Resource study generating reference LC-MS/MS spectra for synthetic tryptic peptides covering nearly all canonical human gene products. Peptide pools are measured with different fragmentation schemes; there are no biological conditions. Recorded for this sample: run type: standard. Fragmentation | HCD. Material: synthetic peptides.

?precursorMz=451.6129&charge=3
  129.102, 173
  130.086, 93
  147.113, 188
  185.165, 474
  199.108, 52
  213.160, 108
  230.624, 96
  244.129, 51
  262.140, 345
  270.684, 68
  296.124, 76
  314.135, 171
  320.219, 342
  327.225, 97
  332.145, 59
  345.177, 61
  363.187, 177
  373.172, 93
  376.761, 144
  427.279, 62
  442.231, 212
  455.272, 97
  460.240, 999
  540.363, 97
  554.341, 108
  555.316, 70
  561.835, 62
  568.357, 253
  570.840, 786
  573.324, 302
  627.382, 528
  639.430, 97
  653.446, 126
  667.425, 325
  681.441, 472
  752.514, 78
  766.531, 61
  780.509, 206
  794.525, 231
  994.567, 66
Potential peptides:
* VLGRQLILPTDK | 99%
Formula: C61H109N17O17 | Calculated mass: 1351.8187 Da | Precursor mass error: -1.4 ppm | Precursor neutral mass: 1351.817 Da | Order not shown by the fragments: G3-Q5
Ion assignments:
  129.102, 173 <y1-H2O>
  130.086, 93 <y1-NH3>
  147.113, 188 <y1>
  185.165, 474 <a2>
  199.108, 52 <int(PT)>
  213.160, 108 <b2>
  230.624, 96 <y4++>
  244.129, 51 <y2-H2O>
  262.140, 345 <y2>
  270.684, 68 <?>
  296.124, 76 <int(PTD-H2O)>
  314.135, 171 <int(PTD)>
  320.219, 342 <?>
  327.225, 97 <?>
  332.145, 59 <?>
  345.177, 61 <y3-H2O>
  363.187, 177 <y3>
  373.172, 93 <?>
  376.761, 144 <?>
  427.279, 62 <?>
  442.231, 212 <y4-H2O>
  455.272, 97 <y8-H2O++>
  460.240, 999 <y4>
  540.363, 97 <?>
  554.341, 108 <b5>
  555.316, 70 <y5-H2O>
  561.835, 62 <y10-H2O++>
  568.357, 253 <?>
  570.840, 786 <y10++>
  573.324, 302 <y5>
  627.382, 528 <y11++>
  639.430, 97 <a6>
  653.446, 126 <?>
  667.425, 325 <b6>
  681.441, 472 <?>
  752.514, 78 <a7>
  766.531, 61 <?>
  780.509, 206 <b7>
  794.525, 231 <?>
  994.567, 66 <?>